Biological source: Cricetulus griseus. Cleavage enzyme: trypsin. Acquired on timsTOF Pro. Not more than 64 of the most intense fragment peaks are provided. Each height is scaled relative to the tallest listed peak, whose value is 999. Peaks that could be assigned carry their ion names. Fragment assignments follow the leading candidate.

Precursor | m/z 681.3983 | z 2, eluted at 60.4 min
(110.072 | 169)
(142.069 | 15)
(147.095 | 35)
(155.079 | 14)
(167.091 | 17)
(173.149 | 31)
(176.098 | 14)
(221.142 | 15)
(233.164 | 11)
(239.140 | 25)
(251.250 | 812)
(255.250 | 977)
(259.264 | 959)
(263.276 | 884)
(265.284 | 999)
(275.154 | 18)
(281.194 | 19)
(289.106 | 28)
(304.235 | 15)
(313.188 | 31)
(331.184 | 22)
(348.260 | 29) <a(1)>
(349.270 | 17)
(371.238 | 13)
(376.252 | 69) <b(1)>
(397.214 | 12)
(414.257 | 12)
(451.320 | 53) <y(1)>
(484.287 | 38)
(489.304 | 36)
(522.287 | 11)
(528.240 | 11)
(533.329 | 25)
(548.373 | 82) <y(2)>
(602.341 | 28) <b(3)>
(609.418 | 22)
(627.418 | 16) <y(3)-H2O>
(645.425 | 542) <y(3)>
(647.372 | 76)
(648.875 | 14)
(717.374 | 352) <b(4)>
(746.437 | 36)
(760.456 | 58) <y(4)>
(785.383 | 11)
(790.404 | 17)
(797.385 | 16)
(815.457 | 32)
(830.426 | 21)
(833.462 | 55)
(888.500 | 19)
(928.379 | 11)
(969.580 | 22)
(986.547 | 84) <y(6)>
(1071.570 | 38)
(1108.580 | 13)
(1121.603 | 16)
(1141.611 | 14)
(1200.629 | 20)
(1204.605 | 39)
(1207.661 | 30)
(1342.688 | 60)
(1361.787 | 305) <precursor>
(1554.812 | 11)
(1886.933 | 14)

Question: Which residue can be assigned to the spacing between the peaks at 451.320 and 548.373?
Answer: Gap of 97.053 observed, consistent with residue mass 97.053 for proline (P).

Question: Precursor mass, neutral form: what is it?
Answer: Neutral mass = 2 × (m/z − 1.00728) = 1360.782 Da.

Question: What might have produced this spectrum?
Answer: (tmtpro)-APEDPPK(tmtpro)
Conf.: 99%

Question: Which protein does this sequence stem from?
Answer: Small ribosomal subunit protein mS31 (Mrps31, A0A061IIF5), residues 130 to 136; the same sequence is also encoded elsewhere (other genes: 1).

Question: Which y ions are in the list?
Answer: y1, y2, y3, y4 and y6.